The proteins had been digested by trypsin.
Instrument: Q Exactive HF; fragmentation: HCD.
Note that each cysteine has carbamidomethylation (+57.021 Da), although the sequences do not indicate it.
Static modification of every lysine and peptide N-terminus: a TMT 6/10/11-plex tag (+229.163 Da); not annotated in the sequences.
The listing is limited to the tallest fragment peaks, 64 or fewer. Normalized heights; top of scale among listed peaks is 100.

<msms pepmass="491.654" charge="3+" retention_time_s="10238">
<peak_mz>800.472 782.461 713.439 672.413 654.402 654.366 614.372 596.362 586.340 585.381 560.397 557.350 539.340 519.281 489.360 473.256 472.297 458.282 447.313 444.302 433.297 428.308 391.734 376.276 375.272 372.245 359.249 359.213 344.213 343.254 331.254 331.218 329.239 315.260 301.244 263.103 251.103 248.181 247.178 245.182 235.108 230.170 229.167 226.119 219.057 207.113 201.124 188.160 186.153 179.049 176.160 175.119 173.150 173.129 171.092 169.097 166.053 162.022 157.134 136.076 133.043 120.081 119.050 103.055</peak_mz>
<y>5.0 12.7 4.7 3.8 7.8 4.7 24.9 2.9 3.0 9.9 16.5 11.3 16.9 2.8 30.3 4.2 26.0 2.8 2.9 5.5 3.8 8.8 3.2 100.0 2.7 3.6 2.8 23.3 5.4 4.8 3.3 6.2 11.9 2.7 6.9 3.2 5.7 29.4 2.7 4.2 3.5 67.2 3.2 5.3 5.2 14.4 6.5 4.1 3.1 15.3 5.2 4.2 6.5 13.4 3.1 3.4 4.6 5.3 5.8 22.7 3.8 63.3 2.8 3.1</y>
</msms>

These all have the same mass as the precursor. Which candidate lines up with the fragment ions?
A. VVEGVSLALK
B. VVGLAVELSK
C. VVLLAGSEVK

The answer is A. How many b and y ions match? 10 for A, 3 for B and 3 for C.

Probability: 99%
Labelled peaks: [(376.276, "y(1)"), (489.360, "y(2)"), (245.182, "y(2)^2+"), (560.397, "y(3)"), (329.239, "b(1)"), (428.308, "b(2)"), (557.350, "b(3)"), (614.372, "b(4)"), (713.439, "b(5)"), (800.472, "b(6)"), (359.249, "y(1)-17"), (372.245, "y(5)-17^2+"), (539.340, "b(3)-18"), (596.362, "b(4)-18"), (782.461, "b(6)-18"), (301.244, "a(1)"), (230.170, "tag ion")]